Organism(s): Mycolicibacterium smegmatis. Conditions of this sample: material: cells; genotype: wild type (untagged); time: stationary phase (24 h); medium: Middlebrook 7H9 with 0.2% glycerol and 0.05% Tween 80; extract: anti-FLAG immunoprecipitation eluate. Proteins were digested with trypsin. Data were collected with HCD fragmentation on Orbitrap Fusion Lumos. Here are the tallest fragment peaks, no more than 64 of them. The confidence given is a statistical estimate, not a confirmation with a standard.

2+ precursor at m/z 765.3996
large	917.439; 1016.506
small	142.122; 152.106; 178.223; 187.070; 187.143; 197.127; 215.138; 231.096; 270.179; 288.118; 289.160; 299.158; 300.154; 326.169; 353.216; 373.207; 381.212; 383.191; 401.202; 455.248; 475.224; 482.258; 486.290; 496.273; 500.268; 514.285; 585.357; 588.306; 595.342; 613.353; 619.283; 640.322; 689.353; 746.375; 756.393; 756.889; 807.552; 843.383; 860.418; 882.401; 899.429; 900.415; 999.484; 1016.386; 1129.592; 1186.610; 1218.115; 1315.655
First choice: LTEGLVGNGTIGEGGR
Confidence: secure, 99%
Not ruled out: -
Formula: C63H108N20O24
Calculated mass: 1528.7845 Da
Precursor error: +0.1 ppm
Intensity explained: 91%
From protein: 3-oxoacyl-acyl-carrier protein reductase FabG4 (fabG4, I7G1P3)
Location: 322-337
Organism: Mycolicibacterium smegmatis
Observed mass: 1528.785 Da
Stretches of unproven order: L1-T2, G12-E13, G14-R16
Assignments: 289.160 -> y3 +GGR | 475.224 -> y5 +GE | 588.306 -> y6 +I | 689.353 -> y7 +T | 746.375 -> y8 +G | 860.418 -> y9 +N | 917.439 -> y10 +G | 1016.506 -> y11 +V | 1129.592 -> y12 +L | 1186.610 -> y13 +G | 1315.655 -> y14 +E | 215.138 -> b2 +LT | 401.202 -> b4 +EG | 514.285 -> b5 +L | 613.353 -> b6 +V | 843.383 -> y9-17 | 899.429 -> y10-18 | 900.415 -> y10-17 | 999.484 -> y11-17 | 197.127 -> b2-18 | 326.169 -> b3-18 | 383.191 -> b4-18 | 496.273 -> b5-18 | 595.342 -> b6-18 | 187.143 -> a2 | 373.207 -> a4 | 486.290 -> a5 | 585.357 -> a6 | 756.393 -> precursor-18^2+ | 756.889 -> precursor-17^2+ | 187.070 -> internal EG | 231.096 -> internal TE | 270.179 -> internal GLV | 288.118 -> internal TEG | 300.154 -> internal EGL